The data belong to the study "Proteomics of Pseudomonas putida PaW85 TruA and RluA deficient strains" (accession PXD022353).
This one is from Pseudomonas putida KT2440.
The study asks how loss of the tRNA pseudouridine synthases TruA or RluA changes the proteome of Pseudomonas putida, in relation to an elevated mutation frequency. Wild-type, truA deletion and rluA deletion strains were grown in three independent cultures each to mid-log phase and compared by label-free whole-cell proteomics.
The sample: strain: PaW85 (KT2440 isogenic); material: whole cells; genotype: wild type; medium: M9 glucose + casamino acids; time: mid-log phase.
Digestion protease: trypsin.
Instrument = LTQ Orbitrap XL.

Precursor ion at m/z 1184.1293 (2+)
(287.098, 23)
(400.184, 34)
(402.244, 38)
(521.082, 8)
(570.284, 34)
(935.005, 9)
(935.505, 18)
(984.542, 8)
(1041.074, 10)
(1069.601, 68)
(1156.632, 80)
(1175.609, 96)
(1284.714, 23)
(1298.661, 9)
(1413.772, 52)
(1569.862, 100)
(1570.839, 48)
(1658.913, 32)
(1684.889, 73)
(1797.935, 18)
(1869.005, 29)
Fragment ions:
402.244 y3 +LNR
1069.601 y10
1156.632 y11 +S
1284.714 y12 +K
1413.772 y13 +E
1569.862 y15 +GV
1684.889 y16 +D
1869.005 y18 +AI
935.005 y18^2+
984.542 y19^2+ +V
1041.074 y20^2+ +I
287.098 b3 +NGD
400.184 b4 +I
570.284 b6 +VA
1298.661 b13
1175.609 parent-NH3^2+
935.505 y18^2+ isotope
Peptide candidates:
- NGDIVAIDGVEKSPATVLADLNR, 0.99
Modified residues: none
Formula: C101H171N29O36
Monoisotopic mass: 2366.2442 Da
Mass error: -0.0 ppm
Share of listed intensity explained: 87%
Bonds covered: 11 of 22
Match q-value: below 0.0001
From protein: Argininosuccinate synthase (argG, P59604)
Position in protein: 228-250
Species: Pseudomonas putida
Measured neutral mass: 2366.244 Da
Stretches of unproven order: N1-D3, G9-V10, P14-D20, L21-R23